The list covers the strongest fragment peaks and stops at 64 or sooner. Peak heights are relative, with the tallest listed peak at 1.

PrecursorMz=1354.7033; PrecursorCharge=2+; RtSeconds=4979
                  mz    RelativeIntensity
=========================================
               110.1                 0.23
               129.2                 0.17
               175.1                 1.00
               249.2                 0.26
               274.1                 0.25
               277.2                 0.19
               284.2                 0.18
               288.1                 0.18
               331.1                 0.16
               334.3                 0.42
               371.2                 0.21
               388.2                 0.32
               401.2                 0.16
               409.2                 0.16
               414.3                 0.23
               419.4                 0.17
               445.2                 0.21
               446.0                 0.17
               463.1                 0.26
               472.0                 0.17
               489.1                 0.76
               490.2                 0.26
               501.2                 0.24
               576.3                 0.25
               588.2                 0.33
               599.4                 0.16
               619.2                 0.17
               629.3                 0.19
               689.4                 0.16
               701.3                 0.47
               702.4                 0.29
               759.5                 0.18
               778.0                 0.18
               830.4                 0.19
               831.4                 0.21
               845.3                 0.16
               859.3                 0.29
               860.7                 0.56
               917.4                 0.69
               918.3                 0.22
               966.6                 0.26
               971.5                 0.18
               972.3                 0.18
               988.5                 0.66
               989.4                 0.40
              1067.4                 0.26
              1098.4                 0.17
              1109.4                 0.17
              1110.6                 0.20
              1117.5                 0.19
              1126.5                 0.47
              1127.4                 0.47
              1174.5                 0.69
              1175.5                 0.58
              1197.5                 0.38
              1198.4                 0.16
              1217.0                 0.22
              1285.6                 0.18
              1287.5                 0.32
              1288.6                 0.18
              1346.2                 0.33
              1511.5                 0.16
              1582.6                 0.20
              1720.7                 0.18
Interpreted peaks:
* 110.1 = H immonium
* 175.1 = y1
* 249.2 = a2
* 274.1 = y2
* 277.2 = b2
* 334.3 = b3
* 388.2 = y3
* 489.1 = y4
* 490.2 = y4 isotope
* 576.3 = b5
* 588.2 = y5
* 701.3 = y6
* 830.4 = y7
* 859.3 = b8-NH3
* 860.7 = y16(2+) or b16(2+)
* 917.4 = y8
* 918.3 = y8 isotope
* 966.6 = y18(2+)
* 971.5 = b9-H2O or y9-NH3
* 972.3 = b9-NH3
* 988.5 = y9
* 1098.4 = a10
* 1109.4 = b10-NH3
* 1110.6 = b21(2+)
* 1117.5 = y10
* 1126.5 = b10
* 1174.5 = y11
* 1175.5 = y11 isotope
* 1197.5 = b11
* 1198.4 = b11 isotope
* 1217.0 = y23(2+)
* 1287.5 = y12
* 1288.6 = y12 isotope
* 1582.6 = y15
* 1720.7 = b16
Putative peptide: LYGLENSVLHASHLGEASELVTNVR - 99%
Modifications: none | Molecular formula: C118H190N34O39 | Monoisotopic mass: 2707.3929 Da | Mass error: -0.3 ppm | Explained intensity: 66% | Organism: Salmonella phage | Observed mass: 2707.392 Da | Order not fixed by the main ion series: L1-Y2, L4-E5, N6-S7, V8-H10, S12-H13

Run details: Organism(s): Salmonella phage SPN3US. Digestion: trypsin. Measurements were performed with Orbitrap Fusion Lumos as the instrument. The fragment scans are low resolution (about ±0.5 m/z).